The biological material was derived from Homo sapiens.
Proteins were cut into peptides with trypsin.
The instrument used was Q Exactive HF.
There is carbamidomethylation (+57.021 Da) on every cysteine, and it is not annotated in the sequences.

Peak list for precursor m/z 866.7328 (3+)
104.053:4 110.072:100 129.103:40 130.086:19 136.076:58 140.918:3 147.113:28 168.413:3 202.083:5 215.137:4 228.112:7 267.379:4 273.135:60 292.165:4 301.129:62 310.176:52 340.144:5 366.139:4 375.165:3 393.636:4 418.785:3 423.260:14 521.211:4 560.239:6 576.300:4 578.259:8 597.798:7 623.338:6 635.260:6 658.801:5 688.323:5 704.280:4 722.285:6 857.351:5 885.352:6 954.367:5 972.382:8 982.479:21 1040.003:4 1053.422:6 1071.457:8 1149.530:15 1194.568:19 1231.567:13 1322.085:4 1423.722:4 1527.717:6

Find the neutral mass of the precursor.
With 1.00728 as the proton mass, (m/z − 1.00728) × 3 = 2597.177 Da.

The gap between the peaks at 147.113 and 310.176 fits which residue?
Measured gap 163.063 versus residue mass 163.063: a match to tyrosine (Y).

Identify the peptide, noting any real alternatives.
1. HYGYNSYSVSNSEKDIMAEIYK	near certain

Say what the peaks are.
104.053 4 M immonium
110.072 100 H immonium
129.103 40 y1-H2O
130.086 19 y1-NH3
136.076 58 Y immonium
140.918 3 ?
147.113 28 y1
168.413 3 ?
202.083 5 int(NS)
215.137 4 ?
228.112 7 ?
267.379 4 ?
273.135 60 a2
292.165 4 y2-H2O
301.129 62 b2
310.176 52 y2
340.144 5 b3-H2O
366.139 4 ?
375.165 3 ?
393.636 4 ?
418.785 3 ?
423.260 14 y3
521.211 4 b4
560.239 6 ?
576.300 4 ?
578.259 8 ?
597.798 7 ?
623.338 6 y5
635.260 6 b5
658.801 5 ?
688.323 5 ?
704.280 4 b6-H2O
722.285 6 b6
857.351 5 b15-H2O++
885.352 6 b7
954.367 5 b8-H2O
972.382 8 b8
982.479 21 y8
1040.003 4 ?
1053.422 6 ?
1071.457 8 b9
1149.530 15 y20++
1194.568 19 ?
1231.567 13 ?
1322.085 4 ?
1423.722 4 ?
1527.717 6 y13